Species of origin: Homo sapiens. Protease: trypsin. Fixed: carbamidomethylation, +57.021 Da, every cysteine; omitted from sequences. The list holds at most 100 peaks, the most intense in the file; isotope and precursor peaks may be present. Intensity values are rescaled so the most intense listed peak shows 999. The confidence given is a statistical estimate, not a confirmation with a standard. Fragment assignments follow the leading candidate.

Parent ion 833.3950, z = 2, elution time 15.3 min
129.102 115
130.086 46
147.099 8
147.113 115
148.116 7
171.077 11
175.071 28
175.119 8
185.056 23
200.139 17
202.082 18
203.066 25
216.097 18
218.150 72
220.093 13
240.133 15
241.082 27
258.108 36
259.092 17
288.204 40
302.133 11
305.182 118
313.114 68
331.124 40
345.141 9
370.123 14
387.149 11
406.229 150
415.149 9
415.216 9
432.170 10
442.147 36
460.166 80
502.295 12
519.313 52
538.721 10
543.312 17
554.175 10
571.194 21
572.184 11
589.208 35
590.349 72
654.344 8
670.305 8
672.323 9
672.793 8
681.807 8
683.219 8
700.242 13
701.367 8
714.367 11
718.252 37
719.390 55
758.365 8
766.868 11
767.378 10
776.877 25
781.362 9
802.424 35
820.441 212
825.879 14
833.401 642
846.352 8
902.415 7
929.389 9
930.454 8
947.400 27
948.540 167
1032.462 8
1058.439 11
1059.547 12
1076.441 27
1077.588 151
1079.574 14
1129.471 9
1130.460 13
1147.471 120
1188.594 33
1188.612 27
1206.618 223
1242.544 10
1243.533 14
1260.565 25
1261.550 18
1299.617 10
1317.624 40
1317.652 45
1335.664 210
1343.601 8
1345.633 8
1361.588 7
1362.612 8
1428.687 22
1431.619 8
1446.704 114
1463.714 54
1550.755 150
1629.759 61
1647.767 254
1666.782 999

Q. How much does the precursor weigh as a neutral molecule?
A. 1664.775 Da, obtained as 2 × (m/z − 1.00728).

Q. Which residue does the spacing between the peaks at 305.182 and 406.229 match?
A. Observed 101.047, residue mass 101.048, matched to threonine (T).

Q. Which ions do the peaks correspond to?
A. y1-H2O at 129.10 | y1-NH3 at 130.09 | y1 at 147.11 | y1 M+1 at 148.12 | a2 at 175.07 | b2-H2O at 185.06 | y2-H2O at 200.14 | b2 at 203.07 | int(SQ) at 216.10 | y2 at 218.15 | int(EE-H2O) at 241.08 | int(QE) at 258.11 | int(EE) at 259.09 | int(TEA) at 302.13 | y3 at 305.18 | b3-H2O at 313.11 | b3 at 331.12 | int(SQE) at 345.14 | int(QEE) at 387.15 | y4 at 406.23 | int(TEAL) at 415.22 | a4 at 432.17 | b4 at 460.17 | y5-NH3 at 502.30 | y5 at 519.31 | b9^2 at 538.72 | b5-H2O at 571.19 | b5-NH3 at 572.18 | b5 at 589.21 | y6 at 590.35 | b12-NH3^2 at 672.79 | b6-H2O at 700.24 | b6 at 718.25 | y7 at 719.39 | y14-H2O^2 at 766.87 | y8-H2O at 802.42 | y8 at 820.44 | b7 at 846.35 | b8-H2O at 929.39 | b8 at 947.40 | y9 at 948.54 | b9-H2O at 1058.44 | b9 at 1076.44 | y10 at 1077.59 | b10-H2O at 1129.47 | b10-NH3 at 1130.46 | b10 at 1147.47 | y11-H2O at 1188.61 | y11 at 1206.62 | b11-H2O at 1242.54 | b11-NH3 at 1243.53 | b11 at 1260.57 | y12-H2O at 1317.65 | y12 at 1335.66 | b12-H2O at 1343.60 | b12 at 1361.59 | b13-NH3 at 1431.62 | y13-NH3 at 1446.70 | y13 at 1463.71 | y14 at 1550.76

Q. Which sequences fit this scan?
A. DSQEEEKTEALTSAK, 0.99

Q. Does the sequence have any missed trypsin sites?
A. The sequence shows 1: after K7.

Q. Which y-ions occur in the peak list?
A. y1, y2, y3, y4, y5, y6, y7, y8, y9, y10, y11, y12, y13 and y14.

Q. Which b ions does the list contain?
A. b2, b3, b4, b5, b6, b7, b8, b9, b10, b11 and b12.

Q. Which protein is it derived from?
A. Gelsolin (GSN, P06396), residues 714 to 728 (shared; other genes: 1).